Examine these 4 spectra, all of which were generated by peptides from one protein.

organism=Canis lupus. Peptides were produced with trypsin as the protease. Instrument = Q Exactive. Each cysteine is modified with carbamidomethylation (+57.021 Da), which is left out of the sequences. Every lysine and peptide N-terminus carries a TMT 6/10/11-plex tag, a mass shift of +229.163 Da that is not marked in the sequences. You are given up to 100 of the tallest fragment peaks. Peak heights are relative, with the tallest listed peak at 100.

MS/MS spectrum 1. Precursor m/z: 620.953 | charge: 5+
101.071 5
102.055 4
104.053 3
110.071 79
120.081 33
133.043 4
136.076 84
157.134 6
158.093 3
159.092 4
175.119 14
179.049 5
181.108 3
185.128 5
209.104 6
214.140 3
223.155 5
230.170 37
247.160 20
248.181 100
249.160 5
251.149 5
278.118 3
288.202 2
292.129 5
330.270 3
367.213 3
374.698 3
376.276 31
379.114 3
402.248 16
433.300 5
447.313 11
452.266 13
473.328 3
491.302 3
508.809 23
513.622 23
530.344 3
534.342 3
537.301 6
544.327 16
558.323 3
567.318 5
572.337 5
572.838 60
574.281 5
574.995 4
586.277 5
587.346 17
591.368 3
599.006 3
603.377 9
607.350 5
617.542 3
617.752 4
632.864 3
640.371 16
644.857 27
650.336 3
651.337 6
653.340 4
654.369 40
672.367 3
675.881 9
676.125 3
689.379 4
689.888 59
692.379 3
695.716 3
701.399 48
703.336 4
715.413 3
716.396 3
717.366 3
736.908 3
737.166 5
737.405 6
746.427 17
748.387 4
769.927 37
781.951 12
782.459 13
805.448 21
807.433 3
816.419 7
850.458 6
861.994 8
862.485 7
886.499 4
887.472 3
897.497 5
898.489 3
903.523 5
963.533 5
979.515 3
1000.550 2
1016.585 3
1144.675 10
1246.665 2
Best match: RPYSVAIAGYALAHLDKLEGDNLR (secure)
Peaks accounted for: 175.12 (y1), 288.20 (y2), 402.25 (y3), 703.34 (y6), 816.42 (y7), 587.35 (y8^2), 644.86 (y9^2), 701.40 (y10^2), 769.93 (y11^2), 513.62 (y11^3), 805.45 (y12^2), 537.30 (y12^3), 861.99 (y13^2), 575.00 (y13^3), 897.50 (y14^2), 695.72 (y17^3), 367.21 (b4^2), 903.52 (b6), 452.27 (b6^2), 508.81 (b7^2), 544.33 (b8^2), 1144.68 (b9), 572.84 (b9^2), 654.37 (b10^2), 689.89 (b11^2), 746.43 (b12^2), 781.95 (b13^2), 567.32 (b14^3), 158.09 (y1-NH3), 715.41 (b4-H2O), 716.40 (b4-NH3), 886.50 (b6-NH3), 617.54 (p-NH3^5), 157.13 (internal AI-CO), 181.11 (internal AH-CO), 185.13 (internal AI), 209.10 (internal AH), 223.16 (internal HL-CO), 251.15 (internal HL), 292.13 (internal AGY), 102.06 (E immonium), 110.07 (H immonium), 136.08 (Y immonium), 230.17 (tag ion), 782.46 (b13^2+i)

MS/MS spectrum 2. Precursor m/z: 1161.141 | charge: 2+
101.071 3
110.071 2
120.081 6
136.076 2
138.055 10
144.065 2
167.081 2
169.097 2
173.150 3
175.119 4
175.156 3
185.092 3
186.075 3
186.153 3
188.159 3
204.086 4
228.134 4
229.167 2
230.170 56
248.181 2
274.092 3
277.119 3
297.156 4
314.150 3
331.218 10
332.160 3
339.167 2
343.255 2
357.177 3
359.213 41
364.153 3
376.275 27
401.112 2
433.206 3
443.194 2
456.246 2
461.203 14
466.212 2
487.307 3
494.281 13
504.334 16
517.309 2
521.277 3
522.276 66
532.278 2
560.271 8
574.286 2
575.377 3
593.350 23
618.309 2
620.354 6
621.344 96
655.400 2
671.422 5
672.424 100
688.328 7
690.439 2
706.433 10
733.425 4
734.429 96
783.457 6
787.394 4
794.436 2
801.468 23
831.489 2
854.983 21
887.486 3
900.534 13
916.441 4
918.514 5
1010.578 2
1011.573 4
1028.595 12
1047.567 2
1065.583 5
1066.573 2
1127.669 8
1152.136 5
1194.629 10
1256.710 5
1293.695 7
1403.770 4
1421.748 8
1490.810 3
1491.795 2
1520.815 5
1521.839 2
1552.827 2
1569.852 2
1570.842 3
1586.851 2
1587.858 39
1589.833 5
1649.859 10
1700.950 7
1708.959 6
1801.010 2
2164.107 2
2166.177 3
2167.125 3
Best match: EYVLPSFEVQVEPAQK (secure)
Peaks accounted for: 376.28 (y1), 504.33 (y2), 575.38 (y3), 672.42 (y4), 801.47 (y5), 900.53 (y6), 1028.60 (y7), 1127.67 (y8), 1256.71 (y9), 1403.77 (y10), 1490.81 (y11), 1587.86 (y12), 794.44 (y12^2), 1700.95 (y13), 359.21 (b1), 522.28 (b2), 621.34 (b3), 734.43 (b4), 831.49 (b5), 918.51 (b6), 1065.58 (b7), 1194.63 (b8), 1293.70 (b9), 1421.75 (b10), 1520.82 (b11), 1649.86 (b12), 487.31 (y2-NH3), 655.40 (y4-NH3), 783.46 (y5-H2O), 1010.58 (y7-H2O), 1011.57 (y7-NH3), 1569.85 (y12-H2O), 1570.84 (y12-NH3), 1047.57 (b7-H2O), 331.22 (a1), 494.28 (a2), 593.35 (a3), 706.43 (a4), 1152.14 (p-H2O^2), 167.08 (internal PS-H2O), 169.10 (internal PA), 185.09 (internal PS), 228.13 (internal VQ), 277.12 (internal FE), 297.16 (internal PAQ), 314.15 (internal PSF-H2O), 332.16 (internal PSF), 339.17 (internal EVQ-H2O), 357.18 (internal EVQ), 364.15 (internal SFE), 456.25 (internal EVQV), 461.20 (internal PSFE), 560.27 (internal PSFEV), 688.33 (internal PSFEVQ), 101.07 (Q immonium), 120.08 (F immonium), 136.08 (Y immonium), 230.17 (tag ion)

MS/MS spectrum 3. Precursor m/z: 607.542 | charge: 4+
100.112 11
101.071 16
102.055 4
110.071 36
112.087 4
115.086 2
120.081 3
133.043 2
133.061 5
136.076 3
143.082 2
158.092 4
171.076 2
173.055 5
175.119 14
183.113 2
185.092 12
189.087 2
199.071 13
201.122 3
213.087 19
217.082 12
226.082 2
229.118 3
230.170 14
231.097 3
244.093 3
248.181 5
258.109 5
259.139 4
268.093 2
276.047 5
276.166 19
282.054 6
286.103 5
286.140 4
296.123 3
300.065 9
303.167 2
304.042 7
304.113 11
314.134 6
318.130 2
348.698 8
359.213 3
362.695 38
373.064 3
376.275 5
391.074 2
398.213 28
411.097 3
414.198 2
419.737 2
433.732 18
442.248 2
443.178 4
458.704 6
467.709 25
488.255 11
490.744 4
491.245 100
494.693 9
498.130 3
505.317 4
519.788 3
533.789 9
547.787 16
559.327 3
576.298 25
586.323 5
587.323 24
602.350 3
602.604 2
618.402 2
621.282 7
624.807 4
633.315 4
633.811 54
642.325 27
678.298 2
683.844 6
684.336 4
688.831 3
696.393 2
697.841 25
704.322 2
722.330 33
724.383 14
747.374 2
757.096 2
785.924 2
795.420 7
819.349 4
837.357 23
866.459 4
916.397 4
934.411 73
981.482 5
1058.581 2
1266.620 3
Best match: EEVHAADLGDQVPDTESETR (secure)
Peaks accounted for: 175.12 (y1), 276.17 (y2), 621.28 (y5), 722.33 (y6), 837.36 (y7), 934.41 (y8), 467.71 (y8^2), 359.21 (b1), 488.26 (b2), 587.32 (b3), 724.38 (b4), 362.70 (b4^2), 795.42 (b5), 398.21 (b5^2), 866.46 (b6), 433.73 (b6^2), 981.48 (b7), 491.25 (b7^2), 547.79 (b8^2), 576.30 (b9^2), 1266.62 (b10), 633.81 (b10^2), 697.84 (b11^2), 747.37 (b12^2), 158.09 (y1-NH3), 259.14 (y2-NH3), 704.32 (y6-H2O), 819.35 (y7-H2O), 916.40 (y8-H2O), 458.70 (y8-H2O^2), 624.81 (b10-H2O^2), 688.83 (b11-H2O^2), 559.33 (a3), 115.09 (internal AA-CO), 143.08 (internal AA), 173.06 (internal GD), 185.09 (internal PD-CO), 189.09 (internal DT-CO), 199.07 (internal DT-H2O), 201.12 (internal EV-CO), 213.09 (internal PD), 217.08 (internal DT), 229.12 (internal EV), 231.10 (internal TE), 244.09 (internal DQ), 258.11 (internal AAD), 286.14 (internal DLG), 296.12 (internal PDT-H2O), 314.13 (internal PDT), 318.13 (internal TES), 414.20 (internal LGDQ), 443.18 (internal PDTE), 101.07 (Q immonium), 102.06 (E immonium), 110.07 (H immonium), 112.09 (R-NH3 immonium), 230.17 (tag ion)

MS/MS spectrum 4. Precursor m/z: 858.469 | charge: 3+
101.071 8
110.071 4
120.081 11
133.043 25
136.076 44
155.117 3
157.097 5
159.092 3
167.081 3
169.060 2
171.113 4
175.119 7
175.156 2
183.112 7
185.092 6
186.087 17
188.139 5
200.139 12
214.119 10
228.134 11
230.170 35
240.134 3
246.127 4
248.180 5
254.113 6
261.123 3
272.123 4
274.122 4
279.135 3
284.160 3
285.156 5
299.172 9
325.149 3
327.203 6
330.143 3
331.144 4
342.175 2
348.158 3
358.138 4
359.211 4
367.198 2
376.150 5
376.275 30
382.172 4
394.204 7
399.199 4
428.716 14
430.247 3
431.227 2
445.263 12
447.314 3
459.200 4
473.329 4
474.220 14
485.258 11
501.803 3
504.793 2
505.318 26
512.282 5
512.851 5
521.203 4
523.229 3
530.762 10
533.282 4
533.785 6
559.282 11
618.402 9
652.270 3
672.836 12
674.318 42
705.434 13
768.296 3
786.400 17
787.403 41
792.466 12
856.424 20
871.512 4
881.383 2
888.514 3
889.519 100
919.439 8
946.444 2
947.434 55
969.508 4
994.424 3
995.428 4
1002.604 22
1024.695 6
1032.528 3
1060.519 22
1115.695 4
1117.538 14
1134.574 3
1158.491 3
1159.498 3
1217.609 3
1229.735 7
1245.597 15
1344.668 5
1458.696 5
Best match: EAEDICIGQVNILPSSIEK (secure)
Peaks accounted for: 376.28 (y1), 505.32 (y2), 618.40 (y3), 705.43 (y4), 792.47 (y5), 889.52 (y6), 445.26 (y6^2), 1002.60 (y7), 501.80 (y7^2), 1115.70 (y8), 1229.74 (y9), 359.21 (b1), 430.25 (b2), 674.32 (b4), 787.40 (b5), 947.43 (b6), 1060.52 (b7), 1117.54 (b8), 1245.60 (b9), 1344.67 (b10), 871.51 (y6-H2O), 919.44 (a6), 1032.53 (a7), 1217.61 (a9), 157.10 (internal PS-CO), 167.08 (internal PS-H2O), 171.11 (internal IG), 185.09 (internal PS), 186.09 (internal GQ), 200.14 (internal QV-CO), 214.12 (internal VN), 228.13 (internal QV), 246.13 (internal IC-CO), 254.11 (internal PSS-H2O), 272.12 (internal PSS), 274.12 (internal IC), 285.16 (internal GQV), 299.17 (internal IGQ), 327.20 (internal VNI), 331.14 (internal CIG), 342.18 (internal QVN), 399.20 (internal GQVN), 459.20 (internal CIGQ), 101.07 (Q immonium), 133.04 (C(cam) immonium), 230.17 (tag ion)

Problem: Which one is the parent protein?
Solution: Complement C3 (C3, A0A8C0NYP3).